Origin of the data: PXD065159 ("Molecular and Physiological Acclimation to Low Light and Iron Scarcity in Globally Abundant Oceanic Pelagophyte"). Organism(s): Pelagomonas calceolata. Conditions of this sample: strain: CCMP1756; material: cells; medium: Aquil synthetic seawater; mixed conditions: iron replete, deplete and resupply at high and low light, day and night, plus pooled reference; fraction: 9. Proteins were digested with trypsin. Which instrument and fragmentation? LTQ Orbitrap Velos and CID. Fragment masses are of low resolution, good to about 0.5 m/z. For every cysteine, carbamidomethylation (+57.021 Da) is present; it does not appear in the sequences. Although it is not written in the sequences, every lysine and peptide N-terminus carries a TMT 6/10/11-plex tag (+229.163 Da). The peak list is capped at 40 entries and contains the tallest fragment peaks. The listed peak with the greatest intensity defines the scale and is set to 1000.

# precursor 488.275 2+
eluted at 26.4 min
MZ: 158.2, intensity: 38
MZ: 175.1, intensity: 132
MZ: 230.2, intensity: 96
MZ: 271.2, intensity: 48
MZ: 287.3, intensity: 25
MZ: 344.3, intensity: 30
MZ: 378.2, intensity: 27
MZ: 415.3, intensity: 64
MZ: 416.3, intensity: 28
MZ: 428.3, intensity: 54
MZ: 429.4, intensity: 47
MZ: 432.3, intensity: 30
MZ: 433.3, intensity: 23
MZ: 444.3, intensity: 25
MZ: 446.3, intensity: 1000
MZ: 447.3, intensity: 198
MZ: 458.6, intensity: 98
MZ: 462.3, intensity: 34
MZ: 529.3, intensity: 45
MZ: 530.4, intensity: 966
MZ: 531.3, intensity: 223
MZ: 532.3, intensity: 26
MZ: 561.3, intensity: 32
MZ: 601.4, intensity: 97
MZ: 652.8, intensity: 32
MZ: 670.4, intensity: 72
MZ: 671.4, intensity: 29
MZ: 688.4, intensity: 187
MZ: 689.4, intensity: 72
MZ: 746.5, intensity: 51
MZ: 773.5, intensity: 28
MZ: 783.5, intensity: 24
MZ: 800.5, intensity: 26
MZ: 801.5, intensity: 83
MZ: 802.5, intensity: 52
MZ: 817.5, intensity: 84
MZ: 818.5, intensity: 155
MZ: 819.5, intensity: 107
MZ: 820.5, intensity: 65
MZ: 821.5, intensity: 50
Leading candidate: GGADASLR 0.99
Mods: only the fixed ones; Calculated mass: 974.5348 Da; Cleavages seen: 7 of 7; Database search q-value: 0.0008; Protein match: Beta-hexosaminidase bacterial type N-terminal domain-containing protein (PCAL00307_LOCUS12126, A0A7S4E820); Protein positions: 209-216; Species: Pelagomonas calceolata; Residues whose order the peaks leave open: none
Labelled peaks: y4 = 446.3, b4 = 530.4, b4 13C = 531.3, y4 13C = 447.3, b6 = 688.4, y1 = 175.1, b5 = 601.4, b7 = 801.5, b6-H2O = 670.4, b3 = 415.3, y4-H2O = 428.3, b7 13C = 802.5, y2-NH3 = 271.2, y1-NH3 = 158.2, y5 = 561.3, b2 = 344.3, a7 = 773.5, b1 = 287.3, b7-H2O = 783.5